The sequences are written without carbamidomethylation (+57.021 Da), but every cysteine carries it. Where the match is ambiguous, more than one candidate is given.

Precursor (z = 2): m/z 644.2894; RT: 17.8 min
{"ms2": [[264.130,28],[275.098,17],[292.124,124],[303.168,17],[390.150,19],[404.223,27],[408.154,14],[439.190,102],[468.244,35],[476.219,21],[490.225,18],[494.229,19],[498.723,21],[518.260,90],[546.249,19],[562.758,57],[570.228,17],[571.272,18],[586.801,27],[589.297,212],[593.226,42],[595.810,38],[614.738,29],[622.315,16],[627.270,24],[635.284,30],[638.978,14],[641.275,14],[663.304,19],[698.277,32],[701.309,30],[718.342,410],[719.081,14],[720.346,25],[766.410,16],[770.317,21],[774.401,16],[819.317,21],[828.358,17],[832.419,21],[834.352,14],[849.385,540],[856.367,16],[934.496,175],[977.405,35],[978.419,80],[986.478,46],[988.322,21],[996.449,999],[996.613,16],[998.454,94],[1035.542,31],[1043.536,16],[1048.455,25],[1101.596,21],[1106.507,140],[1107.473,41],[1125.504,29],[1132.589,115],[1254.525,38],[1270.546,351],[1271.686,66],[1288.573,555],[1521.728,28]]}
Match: YQFMEANTQR
How sure: very strong, 99%
Mods: none
Molecular formula: C55H82N16O18S
Backbone bonds with an ion: 7 of 9
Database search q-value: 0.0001
Source protein: Prefoldin subunit 3 (PDIGIT_LOCUS11659, A0A9W4UMQ9)
Residues whose order the peaks leave open: T8-R10
Identified fragments:
- 264.130: a2
- 275.098: b2-NH3
- 292.124: b2
- 404.223: y3
- 408.154: int(FME)
- 439.190: b3
- 490.225: y8-NH3^2
- 498.723: y8^2
- 518.260: y4
- 562.758: y9^2
- 570.228: b4
- 589.297: y5
- 635.284: precursor-H2O^2
- 701.309: y6-NH3
- 718.342: y6
- 770.317: b6
- 849.385: y7
- 978.419: y8-H2O
- 996.449: y8
- 1106.507: y9-H2O
- 1107.473: y9-NH3

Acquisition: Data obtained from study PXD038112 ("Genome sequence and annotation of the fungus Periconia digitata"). Sample origin: Periconia digitata. Sample details: strain: Y3 (CNCM I-4278); material: mycelium. Cleavage enzyme: trypsin. Spectra were acquired on timsTOF Pro.